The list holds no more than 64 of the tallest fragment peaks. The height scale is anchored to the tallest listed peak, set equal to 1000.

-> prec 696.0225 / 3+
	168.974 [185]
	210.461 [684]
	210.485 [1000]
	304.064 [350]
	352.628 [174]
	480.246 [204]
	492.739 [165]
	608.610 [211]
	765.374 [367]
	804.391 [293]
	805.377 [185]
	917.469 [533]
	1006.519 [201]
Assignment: DPFSPFLLYLQDAVGEFK - 90%
Mods: none
Elemental formula: C101H144N20O28
Monoisotopic mass: 2085.0459 Da
Error: -0.1 ppm
Matched intensity: 35%
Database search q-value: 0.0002
Species: Toxoplasma gondii
Measured neutral mass: 2085.046 Da
Stretches of unproven order: D1-L7, L10-Q11, D12-V14, G15-K18
Assignments: y4 at 480.246, y7 at 765.374, b7 at 804.391, b8 at 917.469, y9 at 1006.519

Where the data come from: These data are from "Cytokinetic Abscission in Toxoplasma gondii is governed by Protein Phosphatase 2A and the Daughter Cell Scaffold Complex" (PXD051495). The specimen is from Toxoplasma gondii. The study characterizes a predicted protein phosphatase 2A complex (PP2A-2) and Daughter Cell Scaffold proteins needed for cytokinetic abscission in Toxoplasma gondii tachyzoites. Co-immunoprecipitation of epitope-tagged PP2A-A2 (myc) and PP2A-C2 (Ty) from conditional knockdown strains, with the parental DiCre strain as control, was analysed by mass spectrometry to find interacting partners, in one biological replicate; the soluble input fraction was also analysed. Digestion enzyme: trypsin. Note that the instrument was Q Exactive HF.